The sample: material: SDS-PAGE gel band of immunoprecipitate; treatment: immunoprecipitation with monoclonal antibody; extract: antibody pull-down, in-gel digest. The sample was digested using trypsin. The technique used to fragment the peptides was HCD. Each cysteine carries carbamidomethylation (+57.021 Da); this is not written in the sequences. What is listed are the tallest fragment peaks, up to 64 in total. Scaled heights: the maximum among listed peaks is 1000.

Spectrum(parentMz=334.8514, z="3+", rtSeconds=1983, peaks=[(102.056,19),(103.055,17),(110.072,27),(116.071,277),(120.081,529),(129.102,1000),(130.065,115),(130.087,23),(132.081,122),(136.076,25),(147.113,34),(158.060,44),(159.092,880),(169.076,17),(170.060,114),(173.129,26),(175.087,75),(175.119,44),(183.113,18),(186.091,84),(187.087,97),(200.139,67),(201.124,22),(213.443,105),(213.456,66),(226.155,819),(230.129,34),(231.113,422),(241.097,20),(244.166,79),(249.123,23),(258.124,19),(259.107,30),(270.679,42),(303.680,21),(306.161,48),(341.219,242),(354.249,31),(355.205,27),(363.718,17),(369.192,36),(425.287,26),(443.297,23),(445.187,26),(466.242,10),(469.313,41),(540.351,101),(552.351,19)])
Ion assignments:
| m/z | ion |
|---|---|
| 116.071 | y1 +P |
| 244.166 | y2 +K |
| 341.219 | y3 +P |
| 469.313 | y4 +K |
| 540.351 | y5 +A |
| 270.679 | y5++ |
| 363.718 | y6++ +W |
| 226.155 | y2-H2O |
| 355.205 | y6-NH3++ |
| 259.107 | b2-H2O |
| 445.187 | b3-H2O |
| 102.056 | a1 |
| 249.123 | a2 |
| 354.249 | int(KPK) |
| 425.287 | int(AKPK) |
| 120.081 | immonium F |
| 159.092 | immonium W |
Sequences that fit: {"EFWAKPKP": 0.99}
Molecular formula: C50H71N11O11
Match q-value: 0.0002
Protein's organism: Homo sapiens
Neutral mass: 1001.532 Da